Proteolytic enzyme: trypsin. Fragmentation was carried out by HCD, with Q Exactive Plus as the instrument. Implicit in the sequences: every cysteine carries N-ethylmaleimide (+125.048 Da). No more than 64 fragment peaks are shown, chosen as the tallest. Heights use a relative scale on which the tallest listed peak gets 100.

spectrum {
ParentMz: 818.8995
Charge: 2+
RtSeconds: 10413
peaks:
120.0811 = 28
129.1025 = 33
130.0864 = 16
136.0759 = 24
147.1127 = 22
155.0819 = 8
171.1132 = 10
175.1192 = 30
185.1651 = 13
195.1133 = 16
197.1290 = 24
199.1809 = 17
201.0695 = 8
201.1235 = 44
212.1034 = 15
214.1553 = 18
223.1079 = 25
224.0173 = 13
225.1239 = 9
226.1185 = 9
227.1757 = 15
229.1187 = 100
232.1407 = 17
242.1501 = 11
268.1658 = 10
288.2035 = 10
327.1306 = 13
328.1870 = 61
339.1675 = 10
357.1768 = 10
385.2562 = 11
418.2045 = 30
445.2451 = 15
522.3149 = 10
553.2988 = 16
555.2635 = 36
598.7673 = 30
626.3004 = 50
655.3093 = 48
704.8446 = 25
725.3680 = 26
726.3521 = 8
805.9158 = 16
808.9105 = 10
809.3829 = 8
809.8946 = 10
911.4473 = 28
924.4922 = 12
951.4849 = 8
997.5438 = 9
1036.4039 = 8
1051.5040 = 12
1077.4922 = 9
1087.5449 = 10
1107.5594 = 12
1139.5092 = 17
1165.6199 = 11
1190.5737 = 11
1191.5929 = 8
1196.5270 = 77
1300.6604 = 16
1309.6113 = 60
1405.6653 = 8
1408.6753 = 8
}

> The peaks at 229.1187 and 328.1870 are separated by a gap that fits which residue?
The two peaks differ by 99.0683; this matches valine (V), residue mass 99.0684.

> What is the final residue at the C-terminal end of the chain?
R (arginine).

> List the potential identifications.
DLVLGCWVAHGEGR - 99%

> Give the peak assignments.
mz,ion
171.1132,LG internal
175.1192,y1
201.1235,a2
229.1187,b2
232.1407,y2
328.1870,b3
418.2045,y4
555.2635,y5
598.7673,y10(2+)
626.3004,y6
655.3093,y11(2+)
704.8446,y12(2+)
725.3680,y7
726.3521,b6
809.8946,precursor-18(2+)
911.4473,y8
1139.5092,y9
1196.5270,y10
1309.6113,y11
1405.6653,b12
1408.6753,y12